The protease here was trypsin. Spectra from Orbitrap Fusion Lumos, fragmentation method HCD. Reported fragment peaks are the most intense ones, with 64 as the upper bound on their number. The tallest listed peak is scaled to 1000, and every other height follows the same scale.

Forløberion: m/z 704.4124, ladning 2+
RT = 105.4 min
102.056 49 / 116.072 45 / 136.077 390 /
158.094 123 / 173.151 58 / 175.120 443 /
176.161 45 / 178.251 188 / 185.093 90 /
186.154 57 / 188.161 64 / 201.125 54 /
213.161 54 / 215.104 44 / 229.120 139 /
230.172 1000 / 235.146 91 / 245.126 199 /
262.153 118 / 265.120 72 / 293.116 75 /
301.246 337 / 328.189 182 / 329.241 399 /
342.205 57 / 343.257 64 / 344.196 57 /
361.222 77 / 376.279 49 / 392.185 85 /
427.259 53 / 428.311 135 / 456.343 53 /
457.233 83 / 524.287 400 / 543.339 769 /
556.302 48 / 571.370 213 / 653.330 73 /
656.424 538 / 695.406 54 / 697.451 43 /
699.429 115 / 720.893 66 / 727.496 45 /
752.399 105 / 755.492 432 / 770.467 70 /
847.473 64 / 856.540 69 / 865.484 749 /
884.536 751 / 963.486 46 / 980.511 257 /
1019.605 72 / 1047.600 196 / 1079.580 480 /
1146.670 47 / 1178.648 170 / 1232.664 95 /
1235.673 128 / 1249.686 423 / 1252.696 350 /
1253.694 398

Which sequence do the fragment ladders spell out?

A neutral mass of 1406.810 Da follows from the precursor at m/z 704.4124 with charge 2+.

In the y series, reading runs from the C-terminus and begins at water plus a proton (19.018):
y1 175.120: +156.102 = R
y2 262.153: +87.033 = S
y3 361.222: +99.069 = V
y4 524.287: +163.065 = Y
y5 653.330: +129.043 = E
y6 752.399: +99.069 = V
y7 865.484: +113.085 = L/I
y8 980.511: +115.027 = D
y9 1079.580: +99.069 = V
Going from the last y ion to the whole peptide (MH+): 328.24 = V with the terminal +229.16

b ions read from the N-terminal end; the starting point is a proton (1.007):
b1 329.241: +328.234 = V with the terminal +229.16
b2 428.311: +99.070 = V
b3 543.339: +115.028 = D
b4 656.424: +113.085 = L/I
b5 755.492: +99.068 = V
b6 884.536: +129.044 = E
b7 1047.600: +163.064 = Y
b8 1146.670: +99.070 = V
The whole peptide (MH+ - H2O) lies 243.14 above the last b ion, matching a gap, perhaps R + S

We match the spectrum to [+229.1629]-VVDLVEYVSR, calculated mass 1406.797 Da. The ladders do not distinguish L from I.

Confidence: 0.99
Fragment ions: 102.056 -> immonium E; 136.077 -> immonium Y; 158.094 -> y1-NH3; 175.120 -> y1; 201.125 -> int(DL-CO); 213.161 -> int(LV); 215.104 -> int(VD); 229.120 -> int(DL); 230.172 -> intact tag; 245.126 -> y2-NH3; 262.153 -> y2; 265.120 -> int(EY-CO); 293.116 -> int(EY); 301.246 -> a1; 328.189 -> int(VDL); 329.241 -> b1; 342.205 -> int(LVE); 344.196 -> y3-NH3; 361.222 -> y3; 392.185 -> int(VEY); 427.259 -> int(VDLV); 428.311 -> b2; 457.233 -> int(DLVE); 524.287 -> y4; 543.339 -> b3; 653.330 -> y5; 656.424 -> b4; 695.406 -> p-H2O²⁺; 727.496 -> a5; 752.399 -> y6; 755.492 -> b5; 847.473 -> y7-H2O; 856.540 -> a6; 865.484 -> y7; 884.536 -> b6; 963.486 -> y8-NH3; 980.511 -> y8; 1019.605 -> a7; 1047.600 -> b7; 1079.580 -> y9; 1146.670 -> b8